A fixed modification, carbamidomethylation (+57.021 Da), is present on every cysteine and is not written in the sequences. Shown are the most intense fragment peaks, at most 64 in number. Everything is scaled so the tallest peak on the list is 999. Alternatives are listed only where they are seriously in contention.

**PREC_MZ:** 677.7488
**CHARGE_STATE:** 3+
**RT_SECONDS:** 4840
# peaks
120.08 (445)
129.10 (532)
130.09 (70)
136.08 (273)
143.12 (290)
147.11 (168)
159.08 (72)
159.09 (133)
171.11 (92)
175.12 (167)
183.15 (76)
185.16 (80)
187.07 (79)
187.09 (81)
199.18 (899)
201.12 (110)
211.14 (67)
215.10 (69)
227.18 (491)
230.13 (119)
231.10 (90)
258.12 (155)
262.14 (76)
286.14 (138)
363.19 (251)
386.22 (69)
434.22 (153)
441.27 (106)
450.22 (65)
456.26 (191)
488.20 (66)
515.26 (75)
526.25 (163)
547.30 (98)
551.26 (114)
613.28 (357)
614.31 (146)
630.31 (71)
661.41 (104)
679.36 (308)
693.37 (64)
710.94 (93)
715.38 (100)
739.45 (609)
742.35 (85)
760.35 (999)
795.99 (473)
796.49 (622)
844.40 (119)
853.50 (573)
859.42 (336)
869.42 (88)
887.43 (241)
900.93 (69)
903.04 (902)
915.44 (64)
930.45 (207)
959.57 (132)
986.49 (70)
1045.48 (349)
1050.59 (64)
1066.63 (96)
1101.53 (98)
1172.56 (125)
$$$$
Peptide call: LIVDLGVVRPTVTVLPPSR
Probability: 99%
Molecular formula: C93H163N25O25 | Theoretical neutral mass: 2030.2252 Da | Mass error: -0.3 ppm | Intensity explained: 41% | Bond coverage: 10 of 18 | Measured neutral mass: 2030.225 Da
Marked peaks:
* 175.12 = y1+
* 199.18 = a2+
* 227.18 = b2+
* 286.14 = int DLG
* 441.27 = b4+
* 456.26 = y4+
* 661.41 = y12++
* 710.94 = y13++
* 739.45 = y14++
* 795.99 = y15++
* 796.49 = y15++ M+1
* 853.50 = y16++
* 903.04 = y17++
* 959.57 = y18++
* 1066.63 = y10+

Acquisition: Sample from Dicentrarchus labrax. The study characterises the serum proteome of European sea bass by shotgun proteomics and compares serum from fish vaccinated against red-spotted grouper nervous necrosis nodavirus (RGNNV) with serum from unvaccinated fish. The sample: material: blood serum. Protease for the digest: trypsin. The experiment used Orbitrap Exploris 480 as its mass spectrometer.